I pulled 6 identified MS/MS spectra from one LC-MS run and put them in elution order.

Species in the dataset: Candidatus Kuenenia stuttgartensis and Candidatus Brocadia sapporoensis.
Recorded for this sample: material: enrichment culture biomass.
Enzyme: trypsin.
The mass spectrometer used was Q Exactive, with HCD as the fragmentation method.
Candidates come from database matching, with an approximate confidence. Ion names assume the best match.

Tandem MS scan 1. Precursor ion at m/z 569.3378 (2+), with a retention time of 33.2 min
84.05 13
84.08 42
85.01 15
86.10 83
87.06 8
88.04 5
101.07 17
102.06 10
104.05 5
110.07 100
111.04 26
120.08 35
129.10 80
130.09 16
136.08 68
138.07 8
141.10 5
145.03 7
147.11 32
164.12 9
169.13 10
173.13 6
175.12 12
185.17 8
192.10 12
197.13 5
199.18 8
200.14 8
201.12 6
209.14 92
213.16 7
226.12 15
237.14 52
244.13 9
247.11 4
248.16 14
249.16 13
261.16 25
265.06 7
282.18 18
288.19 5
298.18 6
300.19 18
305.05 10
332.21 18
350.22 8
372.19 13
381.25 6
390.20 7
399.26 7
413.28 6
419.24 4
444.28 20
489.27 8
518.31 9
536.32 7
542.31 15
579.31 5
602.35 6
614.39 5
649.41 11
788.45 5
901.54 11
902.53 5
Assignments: 84.05: immonium E-H2O, 84.08: immonium K-NH3, 86.10: immonium L/I, 87.06: immonium N, 102.06: immonium E, 110.07: immonium H, 129.10: y1-H2O, 130.09: y1-NH3, 147.11: y1, 173.13: IS-CO internal, 185.17: VI-CO internal, 201.12: IS internal, 209.14: a2, 213.16: VI internal, 237.14: b2, 244.13: y2-NH3, 261.16: y2, 282.18: VIS-H2O internal, 300.19: VIS internal, 332.21: b3-H2O, 350.22: b3, 372.19: y3-H2O, 390.20: y3, 399.26: VISV internal, 413.28: ISVL internal, 419.24: b4-H2O, 489.27: y4, 518.31: b5-H2O, 536.32: b5, 602.35: y5, 649.41: b6, 788.45: y7, 901.54: y8
Peptide: HVISVLVENK
Conf.: almost certain, 99%
Other possibilities: none

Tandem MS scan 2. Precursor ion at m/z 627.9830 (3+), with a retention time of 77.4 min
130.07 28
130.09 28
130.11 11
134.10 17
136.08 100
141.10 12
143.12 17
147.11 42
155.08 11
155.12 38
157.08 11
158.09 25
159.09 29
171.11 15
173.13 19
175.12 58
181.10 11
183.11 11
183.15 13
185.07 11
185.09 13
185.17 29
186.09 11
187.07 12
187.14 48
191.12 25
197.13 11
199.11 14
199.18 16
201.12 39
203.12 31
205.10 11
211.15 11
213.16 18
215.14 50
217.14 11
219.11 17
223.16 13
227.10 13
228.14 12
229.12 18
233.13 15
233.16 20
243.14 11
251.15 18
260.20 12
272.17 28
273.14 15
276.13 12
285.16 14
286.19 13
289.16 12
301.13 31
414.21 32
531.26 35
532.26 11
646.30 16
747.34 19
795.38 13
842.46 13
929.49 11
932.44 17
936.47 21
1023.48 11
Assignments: 130.09: y1-NH3, 136.08: immonium Y, 147.11: y1, 158.09: a2, 186.09: b2, 201.12: y4-NH3 2+, 260.20: y2, 285.16: b3, 936.47: y8
Peptide: NAVNLSPYSPEEYASLK
Conf.: highly likely, 90%
Other possibilities: none

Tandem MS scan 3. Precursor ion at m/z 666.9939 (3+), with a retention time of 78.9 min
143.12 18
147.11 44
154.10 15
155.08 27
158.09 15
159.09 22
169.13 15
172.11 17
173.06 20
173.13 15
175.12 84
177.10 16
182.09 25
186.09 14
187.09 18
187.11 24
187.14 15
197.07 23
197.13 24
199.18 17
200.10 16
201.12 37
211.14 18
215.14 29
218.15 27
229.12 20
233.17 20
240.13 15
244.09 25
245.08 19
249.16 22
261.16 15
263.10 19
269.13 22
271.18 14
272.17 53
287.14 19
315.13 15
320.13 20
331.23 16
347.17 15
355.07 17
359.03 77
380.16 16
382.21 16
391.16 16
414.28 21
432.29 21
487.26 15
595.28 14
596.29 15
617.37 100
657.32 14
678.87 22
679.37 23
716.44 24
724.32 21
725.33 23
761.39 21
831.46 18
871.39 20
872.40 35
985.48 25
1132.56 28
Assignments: 147.11: y1, 201.12: y2-NH3, 218.15: y2, 269.13: GQT-H2O internal, 287.14: GQT internal, 320.13: GFD internal, 331.23: y3, 391.16: b4, 414.28: y4-H2O, 432.29: y4, 617.37: y6, 716.44: y7, 761.39: b7, 831.46: y8
Peptide: AGFDLKEYDEDVGQTLAK
Conf.: almost certain, 99%
Other possibilities: none

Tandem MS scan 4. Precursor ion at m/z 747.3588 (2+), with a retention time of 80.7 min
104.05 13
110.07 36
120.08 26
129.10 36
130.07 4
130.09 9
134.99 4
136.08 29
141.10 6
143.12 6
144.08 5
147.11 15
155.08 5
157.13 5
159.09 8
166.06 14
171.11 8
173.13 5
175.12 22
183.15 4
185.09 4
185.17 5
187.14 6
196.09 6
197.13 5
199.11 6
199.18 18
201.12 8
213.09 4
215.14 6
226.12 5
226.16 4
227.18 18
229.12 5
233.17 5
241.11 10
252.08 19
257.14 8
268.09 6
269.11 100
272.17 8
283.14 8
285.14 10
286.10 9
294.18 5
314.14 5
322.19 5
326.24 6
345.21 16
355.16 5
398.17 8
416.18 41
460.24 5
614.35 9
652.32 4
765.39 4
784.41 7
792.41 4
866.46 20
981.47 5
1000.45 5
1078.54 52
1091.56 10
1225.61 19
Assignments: 104.05: immonium M, 110.07: immonium H, 120.08: immonium F, 175.12: y1, 185.09: PD-CO internal, 187.14: TL-CO internal, 197.13: TL-H2O internal, 213.09: PD internal, 215.14: TL internal, 241.11: a2, 257.14: HF-CO internal, 269.11: b2, 285.14: HF internal, 314.14: PDT internal, 322.19: y2, 398.17: b3-H2O, 416.18: b3, 652.32: y5, 866.46: y7, 1078.54: y9, 1225.61: y10
Peptide: MHFPDTLMAQFR
Conf.: almost certain, 99%
Other possibilities: none

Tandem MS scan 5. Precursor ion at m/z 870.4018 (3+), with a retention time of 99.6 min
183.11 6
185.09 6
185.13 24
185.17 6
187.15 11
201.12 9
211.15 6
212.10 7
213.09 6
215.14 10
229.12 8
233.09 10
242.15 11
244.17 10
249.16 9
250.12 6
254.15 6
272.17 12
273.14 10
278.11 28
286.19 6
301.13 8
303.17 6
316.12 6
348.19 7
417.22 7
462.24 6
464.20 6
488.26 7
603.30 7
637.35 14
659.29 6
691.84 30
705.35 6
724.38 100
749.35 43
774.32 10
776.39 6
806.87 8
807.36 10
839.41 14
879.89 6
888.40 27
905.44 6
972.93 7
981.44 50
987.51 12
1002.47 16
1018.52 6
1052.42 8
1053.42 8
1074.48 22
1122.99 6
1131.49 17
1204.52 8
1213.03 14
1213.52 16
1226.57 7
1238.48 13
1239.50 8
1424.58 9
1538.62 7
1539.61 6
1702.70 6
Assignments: 185.09: SP internal, 185.13: b2, 250.12: YN-CO internal, 273.14: NW-CO internal, 278.11: YN internal, 301.13: NW internal, 348.19: b3, 462.24: b4, 464.20: YNW internal, 637.35: y5, 691.84: y11 2+, 724.38: y6, 749.35: y12 2+, 806.87: y13 2+, 807.36: y13 2+ 13C, 839.41: y7, 879.89: y14-NH3 2+, 888.40: y14 2+, 972.93: y15-NH3 2+, 981.44: y15 2+, 1002.47: y8, 1074.48: y16 2+, 1122.99: y17-NH3 2+, 1131.49: y17 2+, 1204.52: y18-NH3 2+, 1213.03: y18 2+, 1226.57: y10
Peptide: ALYNWWYDDRSHYDSPFAFR
Conf.: highly likely, 90%
Other possibilities: none

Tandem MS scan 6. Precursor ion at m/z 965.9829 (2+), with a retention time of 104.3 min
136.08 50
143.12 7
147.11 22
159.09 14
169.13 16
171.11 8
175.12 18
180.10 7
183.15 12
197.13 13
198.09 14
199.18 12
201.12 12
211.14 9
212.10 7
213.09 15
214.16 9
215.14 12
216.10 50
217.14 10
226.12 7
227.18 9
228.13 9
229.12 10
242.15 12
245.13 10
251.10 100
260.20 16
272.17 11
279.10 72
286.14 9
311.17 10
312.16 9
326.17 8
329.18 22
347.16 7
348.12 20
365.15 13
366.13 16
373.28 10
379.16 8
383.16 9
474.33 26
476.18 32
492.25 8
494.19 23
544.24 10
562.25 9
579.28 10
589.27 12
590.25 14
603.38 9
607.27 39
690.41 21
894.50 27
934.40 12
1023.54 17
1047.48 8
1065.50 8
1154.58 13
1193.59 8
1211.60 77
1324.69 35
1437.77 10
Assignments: 136.08: immonium Y, 143.12: IG-CO internal, 147.11: y1, 171.11: IG internal, 197.13: TL-H2O internal, 198.09: SQ-H2O internal, 199.18: LI-CO internal, 214.16: QL-CO internal, 215.14: TL internal, 216.10: SQ internal, 227.18: LI internal, 242.15: QL internal, 251.10: a2, 260.20: y2, 279.10: b2, 311.17: SQL-H2O internal, 329.18: SQL internal, 348.12: b3-H2O, 366.13: b3, 373.28: y3, 379.16: YSQ internal, 474.33: y4, 476.18: b4-H2O, 492.25: YSQL internal, 494.19: b4, 579.28: a5, 589.27: b5-H2O, 590.25: b5-NH3, 603.38: y5, 607.27: b5, 690.41: y6, 894.50: y8, 1023.54: y9, 1154.58: y10, 1193.59: y11-H2O, 1211.60: y11, 1324.69: y12, 1437.77: y13
Peptide: DYSQLIGMEGFSETLLK
Conf.: almost certain, 99%
Other possibilities: none